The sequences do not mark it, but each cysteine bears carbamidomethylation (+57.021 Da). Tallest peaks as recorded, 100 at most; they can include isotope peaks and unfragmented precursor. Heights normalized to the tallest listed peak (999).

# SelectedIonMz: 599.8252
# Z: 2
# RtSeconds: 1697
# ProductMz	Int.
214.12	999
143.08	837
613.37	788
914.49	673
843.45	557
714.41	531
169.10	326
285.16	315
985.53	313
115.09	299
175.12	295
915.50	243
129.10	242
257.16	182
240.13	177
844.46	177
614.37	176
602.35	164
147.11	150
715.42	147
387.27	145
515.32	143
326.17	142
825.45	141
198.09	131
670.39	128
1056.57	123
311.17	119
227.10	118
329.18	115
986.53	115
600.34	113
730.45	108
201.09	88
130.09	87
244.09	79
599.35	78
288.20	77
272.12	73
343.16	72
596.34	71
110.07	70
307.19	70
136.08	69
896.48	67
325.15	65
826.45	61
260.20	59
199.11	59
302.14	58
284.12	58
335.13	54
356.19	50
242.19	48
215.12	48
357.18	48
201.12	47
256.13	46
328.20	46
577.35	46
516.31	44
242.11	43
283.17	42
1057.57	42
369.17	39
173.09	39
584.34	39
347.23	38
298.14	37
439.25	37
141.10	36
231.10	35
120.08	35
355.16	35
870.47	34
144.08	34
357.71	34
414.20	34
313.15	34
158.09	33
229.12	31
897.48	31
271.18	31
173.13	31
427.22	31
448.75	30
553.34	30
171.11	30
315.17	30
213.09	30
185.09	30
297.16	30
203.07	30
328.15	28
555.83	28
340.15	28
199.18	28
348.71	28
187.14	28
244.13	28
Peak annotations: y1+ at 175.12; y2+ at 288.20; y3+ at 387.27; y4+ at 516.31; y5+ at 613.37; y6+ at 714.41; y6++ at 357.71; y7+ at 843.45; y8+ at 914.49; y9+ at 985.53; y10+ at 1056.57; b2+ at 143.08; b3+ at 214.12; b4+ at 285.16; b5+ at 356.19; y1-NH3+ at 158.09; y2-NH3+ at 271.18; y5-NH3+ at 596.34; y6-H2O++ at 348.71; y7-H2O+ at 825.45; y8-H2O+ at 896.48; y8-H2O++ at 448.75; a2+ at 115.09; a4+ at 257.16; a5+ at 328.20; internal TP-CO at 171.11; internal AE-CO at 173.09; internal TP at 199.11; internal AE at 201.09; internal EV-CO at 201.12; internal ET-H2O at 213.09; internal PE at 227.10; internal EV at 229.12; internal ET at 231.10; internal AAE at 272.12; internal AET-H2O at 284.12; internal AET at 302.14; internal PEV at 326.17; internal ETP at 328.15; internal AAAE at 343.16; internal TPEV at 427.22; internal PEVL at 439.25; b2+ 13C at 144.08; b3+ 13C at 215.12; y5+ 13C at 614.37; y6+ 13C at 715.42; y7-H2O+ 13C at 826.45; y7+ 13C at 844.46; y8-H2O+ 13C at 897.48; y8+ 13C at 915.50; y9+ 13C at 986.53; y10+ 13C at 1057.57
Best hit: AAAAAETPEVLR
Assignment confidence: 99%
PTMs: none
Chemical formula: C51H87N15O18
Calculated mass: 1197.6354 Da
Precursor error: +0.4 ppm
Matched intensity: 71%

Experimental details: The sample: run type: standard. The experiment used HCD for fragmentation. The sample consists of synthetic peptides.